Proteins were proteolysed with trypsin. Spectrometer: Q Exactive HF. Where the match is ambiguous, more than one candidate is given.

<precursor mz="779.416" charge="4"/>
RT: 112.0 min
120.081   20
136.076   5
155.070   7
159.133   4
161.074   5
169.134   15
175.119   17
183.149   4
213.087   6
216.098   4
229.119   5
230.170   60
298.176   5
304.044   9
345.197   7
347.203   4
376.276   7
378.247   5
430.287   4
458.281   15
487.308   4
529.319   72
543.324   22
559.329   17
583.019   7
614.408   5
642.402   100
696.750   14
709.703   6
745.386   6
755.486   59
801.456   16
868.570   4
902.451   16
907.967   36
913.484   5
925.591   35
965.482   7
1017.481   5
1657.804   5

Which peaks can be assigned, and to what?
{"y1+": 175.119, "internal DP": 213.087, "internal LD": 229.119, "whole tag": 230.170, "internal PVT": 298.176, "b1+": 345.197, "y3+": 347.203, "a2+": 430.287, "b2+": 458.281, "internal EK[TMT6plex]": 487.308, "b3+": 529.319, "y5+": 543.324, "a4+": 614.408, "b4+": 642.402, "y11++": 745.386, "b5+": 755.486, "b6+": 868.570, "y8+": 902.451, "y14++": 907.967, "internal PVEK[TMT6plex]DD": 913.484, "b7+": 925.591, "y15++": 965.482, "y9+": 1017.481}

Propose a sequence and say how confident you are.
[TMT6plex]-DLAILLGM[Oxidation]LDPVEK[TMT6plex]DDNNMPVTAR
Estimated confidence: near certain, 99%

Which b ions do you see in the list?
b1, b2, b3, b4, b5, b6 and b7.

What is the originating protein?
Peroxiredoxin-6 (Prdx6, O08709), residues 109 to 132.